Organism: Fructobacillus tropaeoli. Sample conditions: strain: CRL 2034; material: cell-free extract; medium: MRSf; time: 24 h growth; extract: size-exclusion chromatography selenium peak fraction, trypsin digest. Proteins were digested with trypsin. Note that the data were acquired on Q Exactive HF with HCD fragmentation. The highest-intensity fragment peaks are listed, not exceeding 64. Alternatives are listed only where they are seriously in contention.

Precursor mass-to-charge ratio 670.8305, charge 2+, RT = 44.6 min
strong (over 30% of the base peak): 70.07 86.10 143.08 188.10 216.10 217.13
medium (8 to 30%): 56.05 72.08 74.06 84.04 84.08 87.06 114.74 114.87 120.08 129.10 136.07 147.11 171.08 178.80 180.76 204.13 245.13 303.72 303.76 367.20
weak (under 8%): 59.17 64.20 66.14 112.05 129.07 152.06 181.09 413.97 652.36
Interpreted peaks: 147.11 y1+ | 204.13 y2+ | 367.20 y3+ | 216.10 b2+ | 129.10 y1-H2O+ | 87.06 a1+ | 188.10 a2+ | 217.13 internal PF-CO | 245.13 internal PF | 70.07 P immonium | 72.08 V immonium | 74.06 T immonium | 84.04 E-H2O immonium | 84.08 K-NH3 immonium | 120.08 F immonium | 136.07 Y immonium
Leading candidate: NTPFTGQEVYGK 0.90
Modified residues: none | Molecular formula: C60H89N15O20 | Theoretical neutral mass: 1339.6408 Da | Precursor mass error: +4.2 ppm | From protein: Dihydroorotase (pyrC, A0A3F3H9V9) | Location: 394-405 | Organism: Fructobacillus tropaeoli | Neutral mass: 1339.646 Da | Stretches of unproven order: N1-T2, P3-V9